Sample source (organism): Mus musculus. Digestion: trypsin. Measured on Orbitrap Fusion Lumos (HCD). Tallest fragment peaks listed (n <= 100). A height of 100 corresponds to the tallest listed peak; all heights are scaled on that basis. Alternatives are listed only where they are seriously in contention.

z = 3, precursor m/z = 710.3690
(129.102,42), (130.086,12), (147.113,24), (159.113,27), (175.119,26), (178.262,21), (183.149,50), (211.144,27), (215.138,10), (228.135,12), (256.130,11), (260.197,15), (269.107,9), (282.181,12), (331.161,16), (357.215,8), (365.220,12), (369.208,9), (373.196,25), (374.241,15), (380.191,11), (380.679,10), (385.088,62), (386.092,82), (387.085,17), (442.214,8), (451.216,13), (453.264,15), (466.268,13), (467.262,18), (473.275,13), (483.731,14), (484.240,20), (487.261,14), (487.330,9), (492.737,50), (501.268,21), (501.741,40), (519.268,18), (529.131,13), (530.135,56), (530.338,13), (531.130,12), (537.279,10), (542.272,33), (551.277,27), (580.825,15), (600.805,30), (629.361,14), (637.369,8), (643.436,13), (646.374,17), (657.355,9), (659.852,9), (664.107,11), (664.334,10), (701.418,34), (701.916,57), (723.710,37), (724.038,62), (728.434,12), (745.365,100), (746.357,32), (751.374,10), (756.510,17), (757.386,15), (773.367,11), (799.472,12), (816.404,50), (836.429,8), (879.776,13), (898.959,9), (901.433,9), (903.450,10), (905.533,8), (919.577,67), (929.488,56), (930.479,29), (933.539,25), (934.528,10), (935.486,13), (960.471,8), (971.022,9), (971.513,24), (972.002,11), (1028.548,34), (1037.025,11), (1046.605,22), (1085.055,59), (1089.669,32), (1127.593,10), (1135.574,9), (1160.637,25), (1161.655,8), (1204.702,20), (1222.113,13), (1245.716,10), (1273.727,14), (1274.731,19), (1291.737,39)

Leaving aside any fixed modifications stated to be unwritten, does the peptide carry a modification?
No, there is none to report.

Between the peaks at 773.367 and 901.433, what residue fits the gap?
A difference of 128.066 is observed; it matches glutamine (Q), residue mass 128.059.

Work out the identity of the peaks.
745.37 y6, 929.49 y8, 816.40 y7, 492.74 b9-H2O++, 501.74 b9++, 1028.55 y9, 542.27 b10-H2O++, 600.81 b11++, 551.28 b10++, 175.12 y1, 519.27 y4, 935.49 y17-NH3++, 451.22 b8++, 282.18 int. LAP, 380.19 b3, 773.37 b7, 903.45 b17-H2O++, 215.14 a2, 901.43 b8, 657.36 b12++, 442.21 b8-H2O++

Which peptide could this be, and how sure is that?
ELHAQGHQTVVLAPEVNMR
Certainty: 99%

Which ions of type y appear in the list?
y1, y4, y6, y7, y8 and y9.

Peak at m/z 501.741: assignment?
The ion at m/z 501.741 is b9++, corresponding to the first 9 residues (ELHAQGHQT), charge 2+.

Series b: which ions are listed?
b3, b7, b8, b9, b10, b11 and b12.